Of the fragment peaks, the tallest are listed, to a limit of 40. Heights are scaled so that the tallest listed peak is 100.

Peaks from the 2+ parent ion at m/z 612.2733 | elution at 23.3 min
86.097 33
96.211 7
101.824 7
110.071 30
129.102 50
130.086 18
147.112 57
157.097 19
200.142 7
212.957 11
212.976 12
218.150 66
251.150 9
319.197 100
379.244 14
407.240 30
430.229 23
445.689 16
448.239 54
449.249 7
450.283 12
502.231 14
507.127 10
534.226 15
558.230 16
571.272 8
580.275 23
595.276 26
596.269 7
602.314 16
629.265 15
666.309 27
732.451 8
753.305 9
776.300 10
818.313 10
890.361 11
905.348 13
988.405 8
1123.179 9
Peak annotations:
- y1, 147.112
- y2, 218.150
- y3, 319.197
- y4, 448.239
- y5, 595.276
- y6, 666.309
- y9++, 534.226
- b2, 157.097
- b4, 407.240
- b5, 558.230
- b6, 629.265
- b7, 776.300
- b8, 905.348
- y1-NH3, 130.086
- y4-H2O, 430.229
- y6-CH4SO, 602.314
- y7-CH4SO, 753.305
- y8-CH4SO, 890.361
- y9-CH4SO++, 502.231
- a2, 129.102
- a4, 379.244
- parent-CH4SO++, 580.275
- internal LH, 251.150
- imm(L/I), 86.097
- imm(H), 110.071
Top hit: GVLHC(triox)AM(ox)ETAK [90%]
Modified residues: trioxidation on C5 and oxidation on M7 | Formula: C48H82N14O19S2 | Monoisotopic mass: 1222.5322 Da | Precursor error: -0.1 ppm | Explained intensity: 83% | Bond coverage: 8 of 10 | Protein: Mitochondrial dicarboxylate carrier (SLC25A10, A0AAA9TQD3) | Position in protein: 236-246 | Protein's organism: Bos taurus | Order not shown by the fragments: G1-V2, L3-H4

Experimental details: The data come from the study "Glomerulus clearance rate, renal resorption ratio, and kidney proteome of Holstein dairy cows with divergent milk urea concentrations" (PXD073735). Source organism: Bos taurus. The sample: strain: German Holstein; material: kidney cortex and medulla; medium: total mixed ration, 15% crude protein. Cleaved with trypsin. Recorded on Q Exactive HF.